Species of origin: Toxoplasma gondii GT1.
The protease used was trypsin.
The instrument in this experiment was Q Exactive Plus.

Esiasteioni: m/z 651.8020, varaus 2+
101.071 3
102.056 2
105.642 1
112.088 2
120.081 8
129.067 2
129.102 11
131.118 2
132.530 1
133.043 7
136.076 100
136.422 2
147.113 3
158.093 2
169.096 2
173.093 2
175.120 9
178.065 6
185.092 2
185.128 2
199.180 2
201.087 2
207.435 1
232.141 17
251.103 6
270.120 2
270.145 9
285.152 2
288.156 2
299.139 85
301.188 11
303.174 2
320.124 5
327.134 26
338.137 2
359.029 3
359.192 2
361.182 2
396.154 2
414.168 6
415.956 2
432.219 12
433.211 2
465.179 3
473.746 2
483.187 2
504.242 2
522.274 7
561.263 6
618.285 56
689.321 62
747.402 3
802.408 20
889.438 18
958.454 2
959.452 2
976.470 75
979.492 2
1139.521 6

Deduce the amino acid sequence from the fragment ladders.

The precursor's neutral mass is 1301.589 Da, given m/z 651.8020 and charge 2+.

y ladder (C-terminus first), start = water + proton (19.018):
y1 175.120: +156.102 = R
y2 232.141: +57.021 = G
y3 361.182: +129.041 = E
y4 432.219: +71.037 = A
y5 561.263: +129.044 = E
y6 618.285: +57.022 = G
y7 689.321: +71.036 = A
y8 802.408: +113.087 = L/I
y9 889.438: +87.030 = S
y10 976.470: +87.032 = S
Subtracting the last y ion from MH+: 326.13 = tentatively Y + Y

Reading the b ions from the N-terminus, with a proton (1.007) as the start:
b2 327.134: +326.127 = tentatively Y + Y
b3 414.168: +87.034 = S

Sequence with mass gaps: <326.127>SSLAGEAEGR. L stands for leucine or isoleucine, which have the same mass.

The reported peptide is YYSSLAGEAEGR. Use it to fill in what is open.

Gap 326.127 -> YY (326.127)
Peptide mass: 1301.589 Da (calculated).

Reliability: secure, 99%
Peaks accounted for: 175.120 is y1 | 232.141 is y2 | 361.182 is y3 | 432.219 is y4 | 561.263 is y5 | 618.285 is y6 | 689.321 is y7 | 802.408 is y8 | 889.438 is y9 | 976.470 is y10 | 327.134 is b2 | 414.168 is b3 | 158.093 is y1-NH3 | 958.454 is y10-H2O | 959.452 is y10-NH3 | 396.154 is b3-H2O | 483.187 is b4-H2O | 299.139 is a2 | 101.071 is int AG-CO | 129.067 is int AG | 173.093 is int EA-CO | 185.128 is int LA | 201.087 is int EA | 251.103 is int YS | 270.145 is int SSL-H2O | 288.156 is int SSL | 320.124 is int YSS-H2O | 338.137 is int YSS | 359.192 is int SSLA | 102.056 is Imm-E | 112.088 is Imm-R-NH3 | 136.076 is Imm-Y